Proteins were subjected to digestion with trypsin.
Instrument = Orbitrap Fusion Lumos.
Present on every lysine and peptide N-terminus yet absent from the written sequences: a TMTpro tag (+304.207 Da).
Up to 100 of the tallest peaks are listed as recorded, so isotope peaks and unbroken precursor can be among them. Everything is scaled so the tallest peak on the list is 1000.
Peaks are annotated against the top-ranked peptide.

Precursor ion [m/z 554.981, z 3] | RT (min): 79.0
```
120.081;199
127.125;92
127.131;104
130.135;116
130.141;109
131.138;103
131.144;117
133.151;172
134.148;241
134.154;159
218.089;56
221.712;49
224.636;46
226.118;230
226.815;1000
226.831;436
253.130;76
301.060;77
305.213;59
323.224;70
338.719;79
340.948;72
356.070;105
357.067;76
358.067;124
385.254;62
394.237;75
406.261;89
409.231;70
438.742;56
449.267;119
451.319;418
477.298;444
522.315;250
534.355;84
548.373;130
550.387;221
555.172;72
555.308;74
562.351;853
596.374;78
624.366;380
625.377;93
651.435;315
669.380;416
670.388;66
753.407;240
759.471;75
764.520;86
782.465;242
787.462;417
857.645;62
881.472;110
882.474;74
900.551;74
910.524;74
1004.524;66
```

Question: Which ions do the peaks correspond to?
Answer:
ion	m/z
y2	253.130
y3	409.231
y4	522.315
y5	669.380
y6	782.465
y7	910.524
b1	406.261
b2	477.298
b3	624.366
b4	753.407
b5	881.472
a3	596.374
imm F	120.081
whole tag	305.213
reporter	127.125
reporter	127.131
reporter	130.135
reporter	130.141
reporter	131.138
reporter	131.144
reporter	133.151
reporter	134.148
reporter	134.154
y5 M+1	670.388
b5 M+1	882.474

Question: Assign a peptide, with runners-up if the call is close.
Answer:
- TAFEQLFIRPH: confident

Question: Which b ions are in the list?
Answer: b1, b2, b3, b4 and b5.

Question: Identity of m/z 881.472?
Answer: That's b5 at m/z 881.472, in other words the first 5 residues (TAFEQ), charge 1+.

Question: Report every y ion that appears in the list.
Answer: y2, y3, y4, y5, y6 and y7.